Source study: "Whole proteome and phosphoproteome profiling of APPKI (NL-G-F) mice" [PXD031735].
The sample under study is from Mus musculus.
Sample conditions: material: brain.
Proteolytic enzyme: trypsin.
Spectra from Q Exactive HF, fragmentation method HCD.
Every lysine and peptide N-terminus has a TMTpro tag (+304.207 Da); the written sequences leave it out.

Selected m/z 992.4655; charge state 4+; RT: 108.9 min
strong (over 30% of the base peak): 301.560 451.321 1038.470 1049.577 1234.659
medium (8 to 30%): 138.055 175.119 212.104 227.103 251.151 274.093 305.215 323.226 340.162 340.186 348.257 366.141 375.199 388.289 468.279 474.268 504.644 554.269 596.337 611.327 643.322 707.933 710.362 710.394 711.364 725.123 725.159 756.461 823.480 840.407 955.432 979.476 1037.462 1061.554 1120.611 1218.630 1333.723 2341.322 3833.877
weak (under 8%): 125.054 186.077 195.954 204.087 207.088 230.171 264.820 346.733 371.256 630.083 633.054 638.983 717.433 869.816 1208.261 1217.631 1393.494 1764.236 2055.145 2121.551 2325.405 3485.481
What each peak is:
m/z 175.119: y(1) +R
m/z 375.199: y(3) +AE
m/z 474.268: y(4) +V
m/z 611.327: y(5) +H
m/z 710.394: y(6) +V
m/z 823.480: y(7) +L
m/z 1049.577: y(9) +PE
m/z 1120.611: y(10) +A
m/z 1234.659: y(11) +N
m/z 1333.723: y(12) +V
m/z 468.279: b(1) +Y
m/z 596.337: b(2) +Q
m/z 711.364: b(3) +D
m/z 840.407: b(4) +E
m/z 955.432: b(5) +D
m/z 1217.631: y(11)-NH3
m/z 1038.470: b(6)-H3PO4
m/z 340.162: PNQ internal
m/z 340.186: PLE internal
m/z 305.215: whole tag
m/z 1218.630: y(11)-NH3 13C
ID: YQDEDT(ph)PPLEHS(ph)PAHLPNQVNAPELVHVAER
Confidence: 0.99
Modified residues: phosphorylation on T6 and phosphorylation on S12; Molecular formula: C161[13C]7H259N45[15N]2O60P2; Theoretical neutral mass: 3965.8311 Da; Error: +0.4 ppm; Share of listed intensity explained: 42%; Backbone bonds with an ion: 15 of 30; Taxon: Mus musculus